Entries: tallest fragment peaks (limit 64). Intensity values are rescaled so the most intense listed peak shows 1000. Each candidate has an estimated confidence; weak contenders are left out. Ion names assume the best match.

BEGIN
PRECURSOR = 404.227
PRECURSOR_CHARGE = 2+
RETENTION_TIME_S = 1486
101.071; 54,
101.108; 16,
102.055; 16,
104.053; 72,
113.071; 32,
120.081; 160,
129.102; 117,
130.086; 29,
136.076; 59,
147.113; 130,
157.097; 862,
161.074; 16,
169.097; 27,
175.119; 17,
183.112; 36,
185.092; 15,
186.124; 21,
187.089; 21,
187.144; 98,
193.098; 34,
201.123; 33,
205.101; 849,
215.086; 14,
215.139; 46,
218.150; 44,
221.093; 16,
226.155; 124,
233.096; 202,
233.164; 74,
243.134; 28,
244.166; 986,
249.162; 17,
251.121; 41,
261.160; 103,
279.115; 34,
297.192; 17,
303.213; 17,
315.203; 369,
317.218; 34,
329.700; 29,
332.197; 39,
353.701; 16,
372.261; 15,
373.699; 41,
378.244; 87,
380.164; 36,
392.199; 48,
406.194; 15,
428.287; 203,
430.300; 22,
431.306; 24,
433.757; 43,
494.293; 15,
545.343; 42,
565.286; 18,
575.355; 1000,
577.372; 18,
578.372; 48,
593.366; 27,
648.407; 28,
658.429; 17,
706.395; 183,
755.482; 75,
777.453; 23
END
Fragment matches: 147.113 [y1]; 244.166 [y2]; 315.203 [y3]; 428.287 [y4]; 575.355 [y5]; 706.395 [y6]; 353.701 [y6^2+]; 233.096 [b2]; 380.164 [b3]; 129.102 [y1-H2O]; 130.086 [y1-NH3]; 226.155 [y2-H2O]; 297.192 [y3-H2O]; 215.086 [b2-H2O]; 205.101 [a2]; 169.097 [int. AP]; 233.164 [int. FL-CO]; 251.121 [int. MF-CO]; 261.160 [int. FL]; 279.115 [int. MF]; 332.197 [int. FLA]; 392.199 [int. MFL]; 101.108 [immonium K]; 104.053 [immonium M]; 120.081 [immonium F]
First choice: TMFLAPK
Certainty: 0.99
PTMs: none | Formula: C38H62N8O9S | Calculated monoisotopic mass: 806.4360 Da | Intensity explained: 70% | Bond coverage: 6 of 6 | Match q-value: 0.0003 | Specificity: one end was not made by the enzyme | Stretches of unproven order: none

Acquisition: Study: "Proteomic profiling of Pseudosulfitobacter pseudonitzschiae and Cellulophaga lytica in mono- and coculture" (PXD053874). The study's record names Cellulophaga lytica and Pseudosulfitobacter pseudonitzschiae. The sample: material: cells from agar colonies; medium: RMAR agar (1.2% agar). The enzyme used for digestion was trypsin. Acquisition details: instrument Orbitrap Exploris 480, fragmentation HCD.